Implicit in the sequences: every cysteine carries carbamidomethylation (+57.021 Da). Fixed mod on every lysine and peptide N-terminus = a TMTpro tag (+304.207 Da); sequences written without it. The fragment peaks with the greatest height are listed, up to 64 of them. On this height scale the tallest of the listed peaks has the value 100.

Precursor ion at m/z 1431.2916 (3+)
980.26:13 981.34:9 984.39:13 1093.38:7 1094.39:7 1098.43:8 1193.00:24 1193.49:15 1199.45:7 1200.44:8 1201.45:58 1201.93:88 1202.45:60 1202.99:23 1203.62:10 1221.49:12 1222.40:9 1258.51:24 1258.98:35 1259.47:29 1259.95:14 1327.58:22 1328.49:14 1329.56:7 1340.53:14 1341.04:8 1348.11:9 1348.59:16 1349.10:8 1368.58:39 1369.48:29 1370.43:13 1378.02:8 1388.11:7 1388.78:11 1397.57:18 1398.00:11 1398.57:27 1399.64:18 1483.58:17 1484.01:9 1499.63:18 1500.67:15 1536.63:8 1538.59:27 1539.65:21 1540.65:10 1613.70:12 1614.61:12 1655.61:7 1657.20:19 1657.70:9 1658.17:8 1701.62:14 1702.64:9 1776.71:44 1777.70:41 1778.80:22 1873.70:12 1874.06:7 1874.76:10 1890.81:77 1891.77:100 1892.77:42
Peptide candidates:
* WESNYNTQATNYNPGDQSTDYGIFQINSHYWCN | high
Theoretical neutral mass: 4290.8575 Da
Precursor error: -1.0 ppm
Share of listed intensity explained: 61%
Bonds covered: 15 of 32
Organism: Macaca mulatta
Neutral mass: 4290.853 Da
Fragment annotation:
1891.77	b13+ 13C
1201.93	y20++
1890.81	b13+
1776.71	b12+
1777.70	b12+ 13C
1368.58	y10+
1258.98	y21++
1369.48	y10+ 13C
1538.59	y12+
1398.57	b9+
1327.58	b8+
1539.65	y12+ 13C
1657.20	b26++
1399.64	b9+ 13C
1499.63	b10+
1483.58	y25++
1500.67	b10+ 13C
1328.49	b8+ 13C
1340.53	y22++
1701.62	y13+
980.26	y7+
984.39	b5+
1614.61	b11+ 13C
1221.49	y9+
1613.70	b11+
981.34	y7+ 13C
1702.64	y13+ 13C
1222.40	y9+ 13C
1536.63	b24++
1098.43	b6+
1378.02	b21++
1199.45	b7+
1388.11	y23-H2O++
1093.38	y8+

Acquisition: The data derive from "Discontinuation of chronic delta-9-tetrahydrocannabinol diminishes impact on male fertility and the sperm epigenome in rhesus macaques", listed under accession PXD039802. The origin of the sample is Macaca mulatta. Seminal fluid proteins digested on S-Trap micro with trypsin, labelled with TMTpro 18-plex in two plexes with pooled references; 2D reversed-phase fractionation (20 fractions), 140-min LC, Orbitrap Fusion SPS-MS3. Proteins were digested with trypsin. The mass spectrometer was Orbitrap Fusion. Fragments were measured at unit resolution, so match them within 0.5 m/z.